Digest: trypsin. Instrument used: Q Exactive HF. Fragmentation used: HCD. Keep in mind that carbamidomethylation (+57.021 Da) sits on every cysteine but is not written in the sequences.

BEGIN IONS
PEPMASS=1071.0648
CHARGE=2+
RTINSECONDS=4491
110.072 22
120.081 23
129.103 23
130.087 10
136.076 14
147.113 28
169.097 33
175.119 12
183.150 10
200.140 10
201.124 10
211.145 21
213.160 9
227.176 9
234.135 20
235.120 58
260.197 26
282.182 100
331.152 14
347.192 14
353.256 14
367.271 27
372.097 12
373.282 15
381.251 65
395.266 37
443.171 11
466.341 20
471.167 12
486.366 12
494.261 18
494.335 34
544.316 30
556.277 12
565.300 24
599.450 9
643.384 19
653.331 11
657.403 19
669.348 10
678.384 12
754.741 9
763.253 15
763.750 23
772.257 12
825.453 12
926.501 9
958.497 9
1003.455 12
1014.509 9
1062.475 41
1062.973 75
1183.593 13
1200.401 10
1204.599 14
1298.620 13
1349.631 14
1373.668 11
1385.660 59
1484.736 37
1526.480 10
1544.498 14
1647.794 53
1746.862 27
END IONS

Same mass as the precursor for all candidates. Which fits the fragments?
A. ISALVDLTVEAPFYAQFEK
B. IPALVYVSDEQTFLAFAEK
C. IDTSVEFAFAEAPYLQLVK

B
Matches (b and y ions) = 3 for A, 18 for B and 2 for C.

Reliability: 0.99
Fragment annotation: 120.081 imm. F, 129.103 y1-H2O, 130.087 y1-NH3, 136.076 imm. Y, 147.113 y1, 169.097 internal PA, 183.150 a2, 211.145 b2, 213.160 internal LV, 282.182 b3, 347.192 y3, 367.271 a4, 381.251 internal PALV, 395.266 b4, 466.341 a5, 494.261 y4, 494.335 b5, 544.316 internal PALVY, 565.300 y5, 643.384 internal PALVYV, 657.403 b6, 678.384 y6, 825.453 y7, 926.501 y8, 1183.593 y10, 1298.620 y11, 1385.660 y12, 1484.736 y13, 1647.794 y14, 1746.862 y15